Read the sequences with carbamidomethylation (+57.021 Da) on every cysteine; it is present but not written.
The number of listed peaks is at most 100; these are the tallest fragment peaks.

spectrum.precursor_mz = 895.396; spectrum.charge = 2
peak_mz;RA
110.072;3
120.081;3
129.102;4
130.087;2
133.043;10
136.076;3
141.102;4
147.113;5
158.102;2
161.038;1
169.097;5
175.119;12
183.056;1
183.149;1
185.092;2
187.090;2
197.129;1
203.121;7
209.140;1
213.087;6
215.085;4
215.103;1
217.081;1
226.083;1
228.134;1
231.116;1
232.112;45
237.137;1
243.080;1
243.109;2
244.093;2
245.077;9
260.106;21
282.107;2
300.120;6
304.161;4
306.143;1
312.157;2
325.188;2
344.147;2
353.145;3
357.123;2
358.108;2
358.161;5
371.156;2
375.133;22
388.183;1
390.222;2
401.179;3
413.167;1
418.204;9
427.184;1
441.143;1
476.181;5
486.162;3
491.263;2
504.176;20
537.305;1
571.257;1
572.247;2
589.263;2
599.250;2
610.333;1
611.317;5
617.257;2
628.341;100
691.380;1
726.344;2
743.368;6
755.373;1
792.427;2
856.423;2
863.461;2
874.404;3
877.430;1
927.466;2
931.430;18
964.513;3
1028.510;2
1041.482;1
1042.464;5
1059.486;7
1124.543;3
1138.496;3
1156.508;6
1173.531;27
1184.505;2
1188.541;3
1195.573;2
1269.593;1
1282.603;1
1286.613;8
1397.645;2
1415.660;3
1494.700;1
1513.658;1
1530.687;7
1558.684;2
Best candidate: CVDEINQGMDPINER (0.99)
Share of listed intensity explained: 77% | Backbone bonds with an ion: 12 of 14 | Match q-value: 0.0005
Assigned peaks:
| m/z | ion |
|---|---|
| 175.119 | y1+ |
| 304.161 | y2+ |
| 418.204 | y3+ |
| 628.341 | y5+ |
| 743.368 | y6+ |
| 874.404 | y7+ |
| 931.430 | y8+ |
| 1059.486 | y9+ |
| 1173.531 | y10+ |
| 1286.613 | y11+ |
| 1415.660 | y12+ |
| 1530.687 | y13+ |
| 260.106 | b2+ |
| 375.133 | b3+ |
| 504.176 | b4+ |
| 617.257 | b5+ |
| 401.179 | y3-NH3+ |
| 610.333 | y5-H2O+ |
| 611.317 | y5-NH3+ |
| 726.344 | y6-NH3+ |
| 1041.482 | y9-H2O+ |
| 1042.464 | y9-NH3+ |
| 1156.508 | y10-NH3+ |
| 1269.593 | y11-NH3+ |
| 1397.645 | y12-H2O+ |
| 1513.658 | y13-NH3+ |
| 357.123 | b3-H2O+ |
| 486.162 | b4-H2O+ |
| 599.250 | b5-H2O+ |
| 133.043 | a1+ |
| 232.112 | a2+ |
| 476.181 | a4+ |
| 589.263 | a5+ |
| 185.092 | int. DP-CO |
| 213.087 | int. DP |
| 215.103 | int. VD |
| 217.081 | int. DE-CO |
| 226.083 | int. NE-H2O |
| 228.134 | int. IN |
| 243.109 | int. NQ |
| 244.093 | int. NE |
| 245.077 | int. DE |
| 325.188 | int. PIN |
| 344.147 | int. VDE |
| 358.161 | int. DEI |

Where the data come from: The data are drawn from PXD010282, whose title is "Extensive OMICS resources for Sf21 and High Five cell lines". The study's record names Spodoptera frugiperda and Trichoplusia ni. Enzyme: trypsin. The peak lists were processed by MaxQuant, which moves fragments of known charge to their 1+ m/z.